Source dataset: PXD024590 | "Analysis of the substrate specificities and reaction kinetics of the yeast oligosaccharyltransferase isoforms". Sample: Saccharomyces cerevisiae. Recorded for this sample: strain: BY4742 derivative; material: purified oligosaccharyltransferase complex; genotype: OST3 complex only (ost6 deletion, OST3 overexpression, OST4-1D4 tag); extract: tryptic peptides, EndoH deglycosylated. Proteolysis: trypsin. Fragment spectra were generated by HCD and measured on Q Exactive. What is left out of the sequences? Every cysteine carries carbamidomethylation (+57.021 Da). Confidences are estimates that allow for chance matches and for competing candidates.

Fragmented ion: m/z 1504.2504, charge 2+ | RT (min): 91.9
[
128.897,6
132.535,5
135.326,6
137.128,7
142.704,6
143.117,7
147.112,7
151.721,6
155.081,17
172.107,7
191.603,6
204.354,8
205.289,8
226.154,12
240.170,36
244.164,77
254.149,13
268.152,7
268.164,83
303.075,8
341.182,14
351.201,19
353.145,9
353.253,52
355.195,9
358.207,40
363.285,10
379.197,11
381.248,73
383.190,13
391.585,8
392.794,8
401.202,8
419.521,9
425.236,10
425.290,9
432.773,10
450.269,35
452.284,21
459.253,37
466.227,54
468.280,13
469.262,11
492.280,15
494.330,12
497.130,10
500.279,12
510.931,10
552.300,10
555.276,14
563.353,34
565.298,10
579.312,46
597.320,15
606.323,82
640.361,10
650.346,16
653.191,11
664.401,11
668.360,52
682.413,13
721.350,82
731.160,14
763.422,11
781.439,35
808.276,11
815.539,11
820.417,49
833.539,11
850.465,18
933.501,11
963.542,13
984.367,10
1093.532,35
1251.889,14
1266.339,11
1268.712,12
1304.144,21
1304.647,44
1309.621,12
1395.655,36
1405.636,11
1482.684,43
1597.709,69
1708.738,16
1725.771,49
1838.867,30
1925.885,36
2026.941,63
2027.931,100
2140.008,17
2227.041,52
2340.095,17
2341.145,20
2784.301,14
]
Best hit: LASEPGIISITSLQDSSSQCIVDFTNPK
Est. probability: 99%
Matched intensity: 64% | Bond coverage: 21 of 27 | Species: Saccharomyces cerevisiae | Observed mass: 3006.486 Da
Marked peaks: 147.112 y1+; 155.081 int PG; 226.154 y2-H2O+; 244.164 y2+; 254.149 b3-H2O+; 268.164 int PGI; 341.182 y3-NH3+; 358.207 y3+; 381.248 int PGII; 383.190 b4-H2O+; 401.202 b4+; 459.253 y4+; 468.280 int PGIIS; 555.276 b6+; 606.323 y5+; 640.361 a7+; 650.346 b7-H2O+; 668.360 b7+; 721.350 y6+; 781.439 b8+; 820.417 y7+; 850.465 b9-H2O+; 933.501 y8+; 963.542 b10-H2O+; 1093.532 y9+; 1304.144 y24++; 1304.647 y24++ iso1; 1395.655 y12+; 1482.684 y13+; 1597.709 y14+; 1708.738 y15-NH3+; 1725.771 y15+; 1838.867 y16+; 1925.885 y17+; 2026.941 y18+; 2027.931 y18+ iso1; 2140.008 y19+; 2227.041 y20+